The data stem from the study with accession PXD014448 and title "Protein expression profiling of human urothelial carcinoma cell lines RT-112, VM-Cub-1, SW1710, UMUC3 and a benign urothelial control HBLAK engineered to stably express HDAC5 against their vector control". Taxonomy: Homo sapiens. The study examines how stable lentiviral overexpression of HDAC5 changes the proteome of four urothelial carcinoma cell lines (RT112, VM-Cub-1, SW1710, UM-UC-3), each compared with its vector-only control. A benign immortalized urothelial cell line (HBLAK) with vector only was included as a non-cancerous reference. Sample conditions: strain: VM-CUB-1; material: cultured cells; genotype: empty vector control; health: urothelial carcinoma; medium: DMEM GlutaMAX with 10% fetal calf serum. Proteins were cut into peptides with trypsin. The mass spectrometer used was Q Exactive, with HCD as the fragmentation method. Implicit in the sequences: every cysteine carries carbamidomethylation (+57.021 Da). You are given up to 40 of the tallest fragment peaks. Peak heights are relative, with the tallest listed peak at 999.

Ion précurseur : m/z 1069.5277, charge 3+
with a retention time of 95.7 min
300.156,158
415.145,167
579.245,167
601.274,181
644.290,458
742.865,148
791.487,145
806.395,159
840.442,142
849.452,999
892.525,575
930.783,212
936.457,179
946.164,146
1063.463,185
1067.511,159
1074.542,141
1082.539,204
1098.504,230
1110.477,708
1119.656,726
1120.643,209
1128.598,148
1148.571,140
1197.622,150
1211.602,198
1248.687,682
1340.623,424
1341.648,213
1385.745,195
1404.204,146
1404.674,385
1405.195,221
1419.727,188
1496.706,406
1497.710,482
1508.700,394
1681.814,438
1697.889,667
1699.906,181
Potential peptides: unassigned